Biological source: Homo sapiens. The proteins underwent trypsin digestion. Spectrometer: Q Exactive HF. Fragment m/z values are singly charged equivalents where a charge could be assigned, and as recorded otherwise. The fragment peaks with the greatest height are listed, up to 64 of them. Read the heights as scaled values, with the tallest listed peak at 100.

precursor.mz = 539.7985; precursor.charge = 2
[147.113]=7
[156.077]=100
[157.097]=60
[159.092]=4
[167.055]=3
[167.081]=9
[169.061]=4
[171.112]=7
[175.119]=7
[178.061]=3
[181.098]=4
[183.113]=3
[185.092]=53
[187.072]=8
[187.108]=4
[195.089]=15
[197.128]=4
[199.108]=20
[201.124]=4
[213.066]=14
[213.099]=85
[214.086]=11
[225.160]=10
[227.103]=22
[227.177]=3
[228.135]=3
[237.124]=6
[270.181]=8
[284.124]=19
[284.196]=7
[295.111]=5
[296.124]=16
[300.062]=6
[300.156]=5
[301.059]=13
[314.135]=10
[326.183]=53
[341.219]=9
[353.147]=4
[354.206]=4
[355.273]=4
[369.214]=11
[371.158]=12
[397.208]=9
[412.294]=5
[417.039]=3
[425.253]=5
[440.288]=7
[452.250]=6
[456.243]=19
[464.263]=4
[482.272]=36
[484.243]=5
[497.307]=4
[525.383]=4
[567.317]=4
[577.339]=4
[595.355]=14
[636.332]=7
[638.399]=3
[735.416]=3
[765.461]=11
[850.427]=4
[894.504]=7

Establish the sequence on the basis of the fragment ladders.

Precursor (2+) at m/z 539.7985: neutral mass 1077.582 Da.

Take water plus a proton (19.018) as the start and read the y series from the C-terminus:
y1 156.077: +137.059 = H
y2 213.099: +57.022 = G
y3 326.183: +113.084 = L/I
y4 425.253: +99.070 = V
y5 482.272: +57.019 = G
y6 595.355: +113.083 = L/I
y8 765.461: +170.106 = a mass that would fit A + V, or G + L/I
y9 894.504: +129.043 = E
Going from the last y ion to the whole peptide (MH+): 184.09 = a mass that would fit P + S

b series, N-terminal residue first, counted from a proton (1.007):
b2 185.092: +184.085 = a mass that would fit P + S
b3 314.135: +129.043 = E
b4 371.158: +57.023 = G
b5 484.243: +113.085 = L/I

Combined: <184.085>EGLLGVLGH. These steps give only the mass of each gap. Read L as L or I.

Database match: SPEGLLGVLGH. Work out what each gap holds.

The gap of 184.085 is SP, calculated 184.085.
Whole peptide: calculated 1077.582 Da, measured 1077.582.

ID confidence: 99%
Peak identities: 156.077 is y1; 157.097 is a2; 167.081 is b2-H2O; 169.061 is internal-EG-H2O; 171.112 is internal-GL; 185.092 is b2; 187.072 is internal-EG; 195.089 is y2-H2O; 199.108 is internal-PE-CO; 213.099 is y2; 227.103 is internal-PE; 227.177 is internal-LL; 270.181 is internal-LGV; 284.124 is internal-PEG; 284.196 is internal-GLL; 296.124 is b3-H2O; 300.156 is internal-EGL; 314.135 is b3; 326.183 is y3; 341.219 is internal-GLLG; 353.147 is b4-H2O; 371.158 is b4; 397.208 is internal-PEGL; 425.253 is y4; 456.243 is a5; 482.272 is y5; 484.243 is b5; 567.317 is internal-PEGLLG; 595.355 is y6; 636.332 is b7-H2O; 765.461 is y8; 894.504 is y9